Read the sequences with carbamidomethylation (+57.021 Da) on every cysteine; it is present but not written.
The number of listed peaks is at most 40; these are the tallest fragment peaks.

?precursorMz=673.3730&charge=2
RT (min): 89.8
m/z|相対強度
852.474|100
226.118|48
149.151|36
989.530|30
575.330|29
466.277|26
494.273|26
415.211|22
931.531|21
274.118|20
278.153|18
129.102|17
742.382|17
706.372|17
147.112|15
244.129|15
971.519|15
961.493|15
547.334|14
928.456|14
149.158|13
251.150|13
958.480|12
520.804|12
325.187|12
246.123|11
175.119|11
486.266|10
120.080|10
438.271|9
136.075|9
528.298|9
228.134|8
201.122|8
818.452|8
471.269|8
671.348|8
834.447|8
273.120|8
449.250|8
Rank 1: GSVIHPLNLHMK
Est. probability: 99%
Mods: none
Mass error: -1.6 ppm
Bond coverage: 7 of 11
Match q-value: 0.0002
Protein's organism: Homo sapiens
Order taken from the database: G1-V3, P6-N8
Peak assignments: y7+ (852.47), b3-H2O+ (226.12), y8+ (989.53), int. PLNLH (575.33), b9++ (466.28), b5+ (494.27), y3+ (415.21), b9+ (931.53), y2+ (278.15), y1-H2O+ (129.10), int. PLNLHM (706.37), y1+ (147.11), b3+ (244.13), int. IH (251.15), int. PLN (325.19), int. PLNL (438.27), y4+ (528.30), int. LN (228.13), b8+ (818.45)

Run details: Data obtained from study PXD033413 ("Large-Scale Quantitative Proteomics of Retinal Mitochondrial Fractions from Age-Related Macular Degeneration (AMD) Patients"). Sample from Homo sapiens. Sample details: material: retinal pigment epithelium, organelle-enriched fraction; clinical group: no AMD (Minnesota Grading System stage 1). Proteins were digested with trypsin. MS used: Orbitrap Fusion Lumos.